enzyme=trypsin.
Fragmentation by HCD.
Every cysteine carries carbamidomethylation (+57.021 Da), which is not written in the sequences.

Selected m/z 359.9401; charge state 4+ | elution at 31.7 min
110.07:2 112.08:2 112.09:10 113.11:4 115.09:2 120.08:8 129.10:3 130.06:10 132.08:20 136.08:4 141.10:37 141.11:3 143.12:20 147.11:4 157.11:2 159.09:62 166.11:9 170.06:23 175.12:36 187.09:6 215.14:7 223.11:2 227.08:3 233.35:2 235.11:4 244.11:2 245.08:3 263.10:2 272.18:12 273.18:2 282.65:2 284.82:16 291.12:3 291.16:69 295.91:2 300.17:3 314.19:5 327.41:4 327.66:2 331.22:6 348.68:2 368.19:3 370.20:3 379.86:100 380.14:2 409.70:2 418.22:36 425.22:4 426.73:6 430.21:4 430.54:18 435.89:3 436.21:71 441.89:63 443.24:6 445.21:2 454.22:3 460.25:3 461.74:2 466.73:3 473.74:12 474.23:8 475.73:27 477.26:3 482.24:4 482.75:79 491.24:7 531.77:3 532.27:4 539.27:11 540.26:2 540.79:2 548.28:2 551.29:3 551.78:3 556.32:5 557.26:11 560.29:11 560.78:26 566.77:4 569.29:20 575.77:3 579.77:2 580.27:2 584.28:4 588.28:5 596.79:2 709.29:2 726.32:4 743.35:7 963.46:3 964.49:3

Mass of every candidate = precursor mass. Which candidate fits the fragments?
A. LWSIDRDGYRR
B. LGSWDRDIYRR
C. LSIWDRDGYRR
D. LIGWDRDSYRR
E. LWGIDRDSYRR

E fits best. Ion matches (b and y): 7 for A, 4 for B, 4 for C, 8 for D and 11 for E.

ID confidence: near certain
Peak identities:
ion	m/z
y1	175.12
y2	331.22
y2^2	166.11
y4^2	291.16
y5^2	348.68
y6^2	426.73
y6^3	284.82
y9^2	569.29
y9^3	379.86
y10^3	441.89
b2	300.17
y1-H2O	157.11
y2-NH3	314.19
y3-NH3	477.26
y4-NH3^2	282.65
y7-NH3^2	475.73
y8-NH3^2	532.27
y9-H2O^2	560.29
y9-NH3^2	560.78
a2	272.18
internal WG	244.11
imm R-NH3	112.09
imm Y	136.08
imm W	159.09